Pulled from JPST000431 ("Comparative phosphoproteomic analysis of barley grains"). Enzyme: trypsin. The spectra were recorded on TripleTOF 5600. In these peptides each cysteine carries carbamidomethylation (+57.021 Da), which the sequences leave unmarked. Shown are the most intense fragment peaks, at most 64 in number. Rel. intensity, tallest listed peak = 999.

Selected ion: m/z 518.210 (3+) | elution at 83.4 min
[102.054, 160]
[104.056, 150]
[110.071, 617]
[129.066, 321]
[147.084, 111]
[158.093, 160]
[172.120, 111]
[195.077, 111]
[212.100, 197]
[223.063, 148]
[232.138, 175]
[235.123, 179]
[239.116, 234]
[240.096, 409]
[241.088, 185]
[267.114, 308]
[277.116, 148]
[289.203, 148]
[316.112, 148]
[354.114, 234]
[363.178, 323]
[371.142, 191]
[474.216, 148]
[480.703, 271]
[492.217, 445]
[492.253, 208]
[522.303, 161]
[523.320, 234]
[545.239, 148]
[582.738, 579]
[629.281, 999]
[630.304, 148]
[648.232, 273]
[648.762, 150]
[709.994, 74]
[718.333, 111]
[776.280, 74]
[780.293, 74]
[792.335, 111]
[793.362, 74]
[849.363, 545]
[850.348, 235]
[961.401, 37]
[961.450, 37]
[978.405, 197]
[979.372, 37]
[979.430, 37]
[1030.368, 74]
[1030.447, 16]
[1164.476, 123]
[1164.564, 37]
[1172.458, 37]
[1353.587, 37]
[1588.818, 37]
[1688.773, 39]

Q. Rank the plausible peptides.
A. EQMGEEGYHEMGR
Confidence in the match: high

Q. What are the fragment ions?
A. 102.054 = a1; 110.071 = Imm-H; 158.093 = y1-NH3; 232.138 = y2; 240.096 = b2-H2O; 316.112 = GEE internal; 363.178 = y3; 371.142 = b3-H2O; 474.216 = y4-H2O; 480.703 = y8-H2O 2+; 492.217 = y4; 582.738 = y10 2+; 629.281 = y5; 792.335 = y6; 849.363 = y7; 978.405 = y8; 1164.476 = y10

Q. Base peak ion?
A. Peak at m/z 629.281, assigned y5: the last 5 residues (HEMGR), charge 1+.

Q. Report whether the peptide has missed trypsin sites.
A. There are none.

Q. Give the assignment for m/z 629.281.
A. m/z 629.281, ion y5, the last 5 residues (HEMGR), charge 1+.